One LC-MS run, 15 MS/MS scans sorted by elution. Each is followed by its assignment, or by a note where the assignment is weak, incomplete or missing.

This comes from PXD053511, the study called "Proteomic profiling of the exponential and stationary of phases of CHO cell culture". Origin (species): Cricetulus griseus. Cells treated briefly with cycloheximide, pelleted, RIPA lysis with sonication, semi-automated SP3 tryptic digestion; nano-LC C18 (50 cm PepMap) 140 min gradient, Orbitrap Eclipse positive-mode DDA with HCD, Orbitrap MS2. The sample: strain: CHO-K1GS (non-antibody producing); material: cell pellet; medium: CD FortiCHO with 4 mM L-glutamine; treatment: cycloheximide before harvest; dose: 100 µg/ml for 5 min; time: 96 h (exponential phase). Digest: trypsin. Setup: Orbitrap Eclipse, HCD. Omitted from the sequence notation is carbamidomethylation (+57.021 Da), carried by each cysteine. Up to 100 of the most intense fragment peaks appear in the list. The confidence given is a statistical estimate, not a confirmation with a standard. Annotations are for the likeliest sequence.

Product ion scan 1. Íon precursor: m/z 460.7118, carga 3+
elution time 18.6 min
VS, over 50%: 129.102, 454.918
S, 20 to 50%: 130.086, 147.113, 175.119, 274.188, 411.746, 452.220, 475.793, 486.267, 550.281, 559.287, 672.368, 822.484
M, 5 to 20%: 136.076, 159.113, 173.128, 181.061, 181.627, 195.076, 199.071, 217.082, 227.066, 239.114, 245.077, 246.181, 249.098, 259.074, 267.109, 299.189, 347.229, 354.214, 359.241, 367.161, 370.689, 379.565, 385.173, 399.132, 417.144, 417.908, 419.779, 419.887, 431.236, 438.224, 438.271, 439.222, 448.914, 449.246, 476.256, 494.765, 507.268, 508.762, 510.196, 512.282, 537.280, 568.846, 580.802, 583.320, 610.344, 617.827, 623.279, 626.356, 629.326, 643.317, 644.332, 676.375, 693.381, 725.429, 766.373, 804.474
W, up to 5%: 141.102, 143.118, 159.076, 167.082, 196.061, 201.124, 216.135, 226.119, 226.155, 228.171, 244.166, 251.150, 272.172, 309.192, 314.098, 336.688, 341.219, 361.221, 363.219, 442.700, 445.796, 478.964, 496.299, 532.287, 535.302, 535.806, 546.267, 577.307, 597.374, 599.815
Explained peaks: no assignments
Peptide call: not identified
Observed mass: 1379.114 Da

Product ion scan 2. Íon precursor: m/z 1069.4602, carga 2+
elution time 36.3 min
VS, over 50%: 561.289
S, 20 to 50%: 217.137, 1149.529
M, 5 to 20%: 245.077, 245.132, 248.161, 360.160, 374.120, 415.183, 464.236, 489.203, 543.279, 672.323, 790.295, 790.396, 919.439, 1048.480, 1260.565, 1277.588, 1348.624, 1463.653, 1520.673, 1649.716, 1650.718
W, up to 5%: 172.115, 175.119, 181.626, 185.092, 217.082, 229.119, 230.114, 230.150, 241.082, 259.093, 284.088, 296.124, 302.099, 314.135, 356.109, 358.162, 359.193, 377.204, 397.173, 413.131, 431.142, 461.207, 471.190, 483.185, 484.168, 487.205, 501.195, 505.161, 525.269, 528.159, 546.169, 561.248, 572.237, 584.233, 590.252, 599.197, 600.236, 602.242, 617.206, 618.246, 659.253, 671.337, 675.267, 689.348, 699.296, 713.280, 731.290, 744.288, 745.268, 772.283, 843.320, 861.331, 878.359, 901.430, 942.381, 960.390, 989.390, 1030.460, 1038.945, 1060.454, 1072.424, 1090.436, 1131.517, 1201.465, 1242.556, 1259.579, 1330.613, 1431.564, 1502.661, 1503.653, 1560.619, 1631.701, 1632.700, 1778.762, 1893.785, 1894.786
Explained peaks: no assignments
Peptide call: none found
Observed mass: 2136.906 Da

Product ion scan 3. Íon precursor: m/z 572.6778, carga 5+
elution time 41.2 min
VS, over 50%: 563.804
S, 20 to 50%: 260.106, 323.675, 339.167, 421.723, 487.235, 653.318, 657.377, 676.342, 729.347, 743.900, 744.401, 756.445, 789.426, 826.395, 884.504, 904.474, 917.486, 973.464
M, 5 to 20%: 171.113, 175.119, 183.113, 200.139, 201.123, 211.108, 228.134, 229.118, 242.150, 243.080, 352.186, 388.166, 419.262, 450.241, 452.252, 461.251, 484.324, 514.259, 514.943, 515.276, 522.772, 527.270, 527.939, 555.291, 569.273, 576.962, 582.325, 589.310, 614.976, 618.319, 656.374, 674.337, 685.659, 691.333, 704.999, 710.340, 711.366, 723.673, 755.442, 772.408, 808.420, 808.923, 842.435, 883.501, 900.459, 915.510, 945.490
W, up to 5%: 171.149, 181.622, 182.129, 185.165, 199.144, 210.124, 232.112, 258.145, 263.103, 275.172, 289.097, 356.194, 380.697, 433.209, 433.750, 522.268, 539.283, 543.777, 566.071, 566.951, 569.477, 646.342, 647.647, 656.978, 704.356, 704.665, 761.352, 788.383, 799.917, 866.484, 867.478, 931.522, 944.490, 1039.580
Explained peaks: no assignments
Peptide call: not identified
Observed mass: 2858.353 Da
A peptide near this m/z would explain some peaks: GLFDEYGSKK (2+, m/z 572.29): b_2 171.113, y_4 419.262, b_4 433.209, y_5 582.325, y_6 711.366, y_7 826.395, y_8 973.464

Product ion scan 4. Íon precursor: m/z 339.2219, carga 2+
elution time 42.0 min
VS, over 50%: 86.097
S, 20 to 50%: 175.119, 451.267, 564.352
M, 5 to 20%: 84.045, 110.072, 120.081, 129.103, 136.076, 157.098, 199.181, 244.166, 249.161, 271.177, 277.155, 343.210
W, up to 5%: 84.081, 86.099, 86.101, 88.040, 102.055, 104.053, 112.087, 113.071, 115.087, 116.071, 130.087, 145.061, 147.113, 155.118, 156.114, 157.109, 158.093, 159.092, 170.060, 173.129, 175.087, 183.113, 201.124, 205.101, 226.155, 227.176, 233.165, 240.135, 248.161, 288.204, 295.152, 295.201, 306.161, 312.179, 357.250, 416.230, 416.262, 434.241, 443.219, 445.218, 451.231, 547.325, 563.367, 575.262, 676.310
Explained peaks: no assignments
Peptide call: not identified
Observed mass: 676.429 Da

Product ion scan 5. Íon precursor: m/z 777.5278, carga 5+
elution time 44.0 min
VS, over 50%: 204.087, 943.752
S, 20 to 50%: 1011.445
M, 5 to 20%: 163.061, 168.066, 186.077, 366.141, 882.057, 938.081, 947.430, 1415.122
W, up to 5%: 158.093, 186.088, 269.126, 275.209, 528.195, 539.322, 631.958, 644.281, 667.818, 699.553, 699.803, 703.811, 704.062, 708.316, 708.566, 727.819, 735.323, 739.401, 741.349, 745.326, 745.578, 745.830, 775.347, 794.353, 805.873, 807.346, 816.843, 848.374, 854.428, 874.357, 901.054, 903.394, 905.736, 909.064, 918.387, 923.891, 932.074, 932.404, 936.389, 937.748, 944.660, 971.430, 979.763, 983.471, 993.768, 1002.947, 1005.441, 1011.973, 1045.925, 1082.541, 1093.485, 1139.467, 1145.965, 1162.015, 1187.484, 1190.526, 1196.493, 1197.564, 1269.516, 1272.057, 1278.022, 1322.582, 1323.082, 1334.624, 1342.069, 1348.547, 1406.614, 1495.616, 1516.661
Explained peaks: no assignments
Peptide call: no peptide assigned
Observed mass: 3882.603 Da

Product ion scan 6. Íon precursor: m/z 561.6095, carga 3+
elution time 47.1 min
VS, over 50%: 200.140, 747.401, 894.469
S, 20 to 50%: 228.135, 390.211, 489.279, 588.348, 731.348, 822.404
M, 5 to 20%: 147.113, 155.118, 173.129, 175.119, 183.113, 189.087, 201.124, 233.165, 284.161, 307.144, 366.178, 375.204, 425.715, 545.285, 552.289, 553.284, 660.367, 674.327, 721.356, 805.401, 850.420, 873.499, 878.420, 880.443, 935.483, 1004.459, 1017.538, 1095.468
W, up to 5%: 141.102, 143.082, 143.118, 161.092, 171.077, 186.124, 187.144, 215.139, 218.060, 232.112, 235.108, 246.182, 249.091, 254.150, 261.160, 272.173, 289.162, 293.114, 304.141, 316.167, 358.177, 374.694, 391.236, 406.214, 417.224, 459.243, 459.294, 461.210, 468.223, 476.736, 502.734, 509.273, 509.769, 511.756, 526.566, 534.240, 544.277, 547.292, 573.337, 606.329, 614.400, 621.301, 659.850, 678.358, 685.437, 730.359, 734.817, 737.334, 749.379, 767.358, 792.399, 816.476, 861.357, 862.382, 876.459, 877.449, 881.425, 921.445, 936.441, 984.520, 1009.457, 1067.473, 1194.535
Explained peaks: no assignments
Peptide call: unidentified
Observed mass: 1681.807 Da
A peptide near this m/z would explain some peaks: NLFSSNGGVVK (2+, m/z 561.30): y_1 147.113, b_2 228.135, y_2 246.182, b_3 375.204, y_5 459.294, y_6 573.337, y_7 660.367, y_8 747.401, y_9 894.469

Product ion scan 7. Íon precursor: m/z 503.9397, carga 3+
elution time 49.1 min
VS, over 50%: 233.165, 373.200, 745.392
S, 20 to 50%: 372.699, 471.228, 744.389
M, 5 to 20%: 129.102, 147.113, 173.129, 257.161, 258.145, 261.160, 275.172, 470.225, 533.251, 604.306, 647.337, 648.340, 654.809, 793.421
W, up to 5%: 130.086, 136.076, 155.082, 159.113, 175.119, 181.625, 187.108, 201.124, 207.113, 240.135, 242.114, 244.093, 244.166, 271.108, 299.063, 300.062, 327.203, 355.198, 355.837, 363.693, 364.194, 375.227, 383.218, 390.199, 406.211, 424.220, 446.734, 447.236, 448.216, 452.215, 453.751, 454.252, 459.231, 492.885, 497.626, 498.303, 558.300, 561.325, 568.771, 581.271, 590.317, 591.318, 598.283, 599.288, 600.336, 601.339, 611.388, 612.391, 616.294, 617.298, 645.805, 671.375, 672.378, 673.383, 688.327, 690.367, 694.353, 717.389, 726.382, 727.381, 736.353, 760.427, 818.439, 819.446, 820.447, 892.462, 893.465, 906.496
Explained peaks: no assignments
Peptide call: unknown
Observed mass: 1508.797 Da

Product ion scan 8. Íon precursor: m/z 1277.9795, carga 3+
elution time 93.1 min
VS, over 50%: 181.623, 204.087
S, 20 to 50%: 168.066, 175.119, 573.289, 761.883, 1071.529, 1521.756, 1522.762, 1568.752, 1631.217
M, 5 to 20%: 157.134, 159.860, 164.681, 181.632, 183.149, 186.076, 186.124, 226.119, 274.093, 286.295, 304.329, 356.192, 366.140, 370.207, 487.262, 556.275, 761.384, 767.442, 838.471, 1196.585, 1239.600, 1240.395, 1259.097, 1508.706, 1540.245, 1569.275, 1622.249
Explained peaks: no assignments
Peptide call: none found
Observed mass: 3830.917 Da

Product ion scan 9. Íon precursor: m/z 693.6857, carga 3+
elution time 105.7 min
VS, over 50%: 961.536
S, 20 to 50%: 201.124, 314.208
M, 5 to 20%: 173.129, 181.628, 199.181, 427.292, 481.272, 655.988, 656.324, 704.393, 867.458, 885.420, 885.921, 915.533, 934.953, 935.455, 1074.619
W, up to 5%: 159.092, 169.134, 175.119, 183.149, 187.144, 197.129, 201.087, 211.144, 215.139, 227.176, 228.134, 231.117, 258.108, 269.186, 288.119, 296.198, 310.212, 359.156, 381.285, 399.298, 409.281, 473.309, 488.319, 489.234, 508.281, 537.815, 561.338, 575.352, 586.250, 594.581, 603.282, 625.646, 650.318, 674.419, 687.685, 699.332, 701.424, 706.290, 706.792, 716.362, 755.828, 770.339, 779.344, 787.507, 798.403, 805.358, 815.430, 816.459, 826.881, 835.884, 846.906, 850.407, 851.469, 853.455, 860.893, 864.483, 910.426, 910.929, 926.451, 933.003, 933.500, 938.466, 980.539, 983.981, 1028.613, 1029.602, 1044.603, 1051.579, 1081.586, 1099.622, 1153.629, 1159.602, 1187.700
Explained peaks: no assignments
Peptide call: unassigned
Observed mass: 2078.035 Da
A peptide near this m/z would explain some peaks: SLLIPYLDNLVK (2+, m/z 694.42): b_2 201.124, b_3 314.208, b_4 427.292, y_4 473.309, y_6 701.424, y_7 864.483, y_8 961.536, y_9 1074.619, y_10 1187.700

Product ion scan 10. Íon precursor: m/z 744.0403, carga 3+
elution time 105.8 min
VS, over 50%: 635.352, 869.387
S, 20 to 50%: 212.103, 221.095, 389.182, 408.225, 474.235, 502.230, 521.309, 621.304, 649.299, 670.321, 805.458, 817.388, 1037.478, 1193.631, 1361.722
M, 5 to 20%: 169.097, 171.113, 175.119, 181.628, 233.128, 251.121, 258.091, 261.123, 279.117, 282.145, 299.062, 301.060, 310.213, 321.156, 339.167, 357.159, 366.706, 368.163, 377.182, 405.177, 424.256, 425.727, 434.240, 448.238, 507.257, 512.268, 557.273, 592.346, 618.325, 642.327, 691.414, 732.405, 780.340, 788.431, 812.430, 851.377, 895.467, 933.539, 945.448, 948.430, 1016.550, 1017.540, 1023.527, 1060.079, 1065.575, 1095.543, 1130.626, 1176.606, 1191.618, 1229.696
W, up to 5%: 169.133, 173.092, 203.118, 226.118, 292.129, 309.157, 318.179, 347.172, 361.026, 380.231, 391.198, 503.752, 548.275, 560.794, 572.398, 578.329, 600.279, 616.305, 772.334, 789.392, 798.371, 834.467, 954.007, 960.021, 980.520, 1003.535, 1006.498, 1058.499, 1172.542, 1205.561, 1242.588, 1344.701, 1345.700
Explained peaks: no assignments
Peptide call: unassigned
Observed mass: 2229.099 Da

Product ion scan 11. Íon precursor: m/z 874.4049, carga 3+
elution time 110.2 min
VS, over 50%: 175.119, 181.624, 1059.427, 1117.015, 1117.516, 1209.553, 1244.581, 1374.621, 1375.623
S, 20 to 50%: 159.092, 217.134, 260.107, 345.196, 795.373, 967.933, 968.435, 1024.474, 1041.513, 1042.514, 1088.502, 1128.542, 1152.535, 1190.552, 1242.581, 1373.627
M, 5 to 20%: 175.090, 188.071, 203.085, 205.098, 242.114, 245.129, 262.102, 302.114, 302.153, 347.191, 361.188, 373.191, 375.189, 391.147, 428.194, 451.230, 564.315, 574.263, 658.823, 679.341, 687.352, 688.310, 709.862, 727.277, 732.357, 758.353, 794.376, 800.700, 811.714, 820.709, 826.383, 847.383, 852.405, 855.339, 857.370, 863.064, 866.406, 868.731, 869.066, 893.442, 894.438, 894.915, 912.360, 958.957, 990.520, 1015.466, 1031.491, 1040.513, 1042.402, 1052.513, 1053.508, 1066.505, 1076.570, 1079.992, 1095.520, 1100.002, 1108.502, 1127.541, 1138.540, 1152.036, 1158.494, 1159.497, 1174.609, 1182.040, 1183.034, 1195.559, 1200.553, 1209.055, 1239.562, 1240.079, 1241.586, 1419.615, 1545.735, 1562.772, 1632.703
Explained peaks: no assignments
Peptide call: unidentified
Observed mass: 2620.193 Da

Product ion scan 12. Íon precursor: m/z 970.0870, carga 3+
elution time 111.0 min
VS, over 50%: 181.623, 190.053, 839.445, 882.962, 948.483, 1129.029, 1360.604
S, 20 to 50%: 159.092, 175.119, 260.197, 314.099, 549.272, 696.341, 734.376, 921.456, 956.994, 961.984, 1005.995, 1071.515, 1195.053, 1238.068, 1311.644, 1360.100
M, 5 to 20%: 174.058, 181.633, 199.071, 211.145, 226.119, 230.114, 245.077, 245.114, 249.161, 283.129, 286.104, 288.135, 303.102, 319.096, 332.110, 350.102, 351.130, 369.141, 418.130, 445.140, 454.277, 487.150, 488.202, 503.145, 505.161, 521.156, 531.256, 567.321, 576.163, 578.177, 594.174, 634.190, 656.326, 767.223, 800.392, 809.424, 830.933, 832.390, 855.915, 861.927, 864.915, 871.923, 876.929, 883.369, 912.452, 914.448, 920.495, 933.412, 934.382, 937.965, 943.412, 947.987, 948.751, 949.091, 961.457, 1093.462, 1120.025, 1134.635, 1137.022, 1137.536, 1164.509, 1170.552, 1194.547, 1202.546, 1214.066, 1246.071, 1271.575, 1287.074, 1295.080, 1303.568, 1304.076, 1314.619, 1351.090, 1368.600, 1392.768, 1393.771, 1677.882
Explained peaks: no assignments
Peptide call: unknown
Observed mass: 2907.239 Da

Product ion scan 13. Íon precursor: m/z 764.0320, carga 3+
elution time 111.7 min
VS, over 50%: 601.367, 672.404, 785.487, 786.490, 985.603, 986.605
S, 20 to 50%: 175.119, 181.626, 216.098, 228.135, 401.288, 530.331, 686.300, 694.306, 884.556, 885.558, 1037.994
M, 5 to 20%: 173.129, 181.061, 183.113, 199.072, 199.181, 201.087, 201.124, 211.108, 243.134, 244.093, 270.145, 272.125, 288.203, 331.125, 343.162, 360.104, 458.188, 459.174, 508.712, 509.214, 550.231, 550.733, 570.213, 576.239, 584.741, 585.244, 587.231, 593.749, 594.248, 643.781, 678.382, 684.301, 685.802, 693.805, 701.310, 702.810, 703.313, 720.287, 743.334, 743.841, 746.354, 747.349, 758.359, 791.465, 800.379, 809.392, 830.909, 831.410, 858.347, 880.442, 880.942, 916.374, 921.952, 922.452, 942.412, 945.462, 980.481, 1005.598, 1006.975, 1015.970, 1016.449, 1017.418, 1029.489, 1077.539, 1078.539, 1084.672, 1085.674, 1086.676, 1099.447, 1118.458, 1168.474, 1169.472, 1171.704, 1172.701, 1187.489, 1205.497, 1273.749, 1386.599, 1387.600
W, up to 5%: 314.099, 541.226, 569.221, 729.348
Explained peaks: no assignments
Peptide call: unidentified
Observed mass: 2289.074 Da
A peptide near this m/z would explain some peaks: VQDDEVGDGTTSVTVLAAELLR (3+, m/z 763.39): y_1 175.119, b_2 228.135, y_2 288.203, b_3 343.162, y_3 401.288, b_4 458.188, y_4 530.331, b_5 587.231, y_5 601.367, y_6 672.404, b_6 686.300, y_7 785.487, b_8 858.347, y_8 884.556, y_9 985.603, y_10 1084.672, y_11 1171.704

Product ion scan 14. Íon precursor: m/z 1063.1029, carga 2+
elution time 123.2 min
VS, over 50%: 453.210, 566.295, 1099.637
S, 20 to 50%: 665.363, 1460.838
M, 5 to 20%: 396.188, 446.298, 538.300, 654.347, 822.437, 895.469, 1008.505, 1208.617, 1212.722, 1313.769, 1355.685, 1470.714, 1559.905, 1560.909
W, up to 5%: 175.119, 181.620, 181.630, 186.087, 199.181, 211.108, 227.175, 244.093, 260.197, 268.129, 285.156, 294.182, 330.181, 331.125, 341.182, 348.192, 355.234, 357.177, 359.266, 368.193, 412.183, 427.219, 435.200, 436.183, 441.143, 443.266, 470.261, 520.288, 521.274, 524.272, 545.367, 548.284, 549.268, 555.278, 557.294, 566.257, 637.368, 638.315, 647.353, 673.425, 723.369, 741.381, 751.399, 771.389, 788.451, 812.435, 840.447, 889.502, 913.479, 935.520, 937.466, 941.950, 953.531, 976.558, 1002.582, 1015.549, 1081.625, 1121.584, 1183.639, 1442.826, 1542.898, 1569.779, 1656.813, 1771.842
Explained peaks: no assignments
Peptide call: none found
Observed mass: 2124.191 Da

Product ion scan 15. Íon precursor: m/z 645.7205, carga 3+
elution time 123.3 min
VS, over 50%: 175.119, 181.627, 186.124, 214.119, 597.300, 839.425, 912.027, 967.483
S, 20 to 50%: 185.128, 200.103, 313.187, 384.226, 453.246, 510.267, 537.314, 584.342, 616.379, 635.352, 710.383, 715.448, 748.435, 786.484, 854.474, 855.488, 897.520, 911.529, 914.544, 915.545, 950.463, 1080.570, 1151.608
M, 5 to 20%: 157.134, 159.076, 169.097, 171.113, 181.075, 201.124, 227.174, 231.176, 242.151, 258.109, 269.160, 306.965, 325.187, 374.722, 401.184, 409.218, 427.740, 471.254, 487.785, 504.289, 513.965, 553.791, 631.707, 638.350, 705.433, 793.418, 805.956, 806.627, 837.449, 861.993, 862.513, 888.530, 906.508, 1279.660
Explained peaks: no assignments
Peptide call: no confident match
Observed mass: 1934.140 Da
A peptide near this m/z would explain some peaks: ASPPQLQALLQAVNTLLR (3+, m/z 645.05): b_2 159.076, y_1 175.119, y_5 616.379, y_6 715.448, y_7 786.484, b_8 793.418, b_9 906.508, y_8 914.544